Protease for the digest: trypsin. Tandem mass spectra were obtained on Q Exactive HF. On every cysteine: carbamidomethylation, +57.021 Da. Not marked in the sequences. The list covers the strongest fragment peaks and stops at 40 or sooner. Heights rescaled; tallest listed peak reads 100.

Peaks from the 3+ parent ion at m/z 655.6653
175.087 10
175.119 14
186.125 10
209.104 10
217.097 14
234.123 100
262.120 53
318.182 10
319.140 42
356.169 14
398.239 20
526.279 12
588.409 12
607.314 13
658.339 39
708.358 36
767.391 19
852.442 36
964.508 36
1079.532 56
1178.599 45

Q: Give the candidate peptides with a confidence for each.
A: NFGIFAHVDAGKTTTTER, firm

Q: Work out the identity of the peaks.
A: [(175.119, "y_1"), (186.125, "internal-GK"), (209.104, "internal-AH"), (234.123, "a_2"), (262.120, "b_2"), (318.182, "internal-FGI"), (319.140, "b_3"), (607.314, "y_5"), (658.339, "y_12++"), (708.358, "y_6"), (767.391, "y_14++"), (852.442, "y_16++"), (964.508, "y_9"), (1079.532, "y_10"), (1178.599, "y_11")]

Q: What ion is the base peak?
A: m/z 234.123 is a_2: the first 2 residues (NF), charge 1+, minus CO.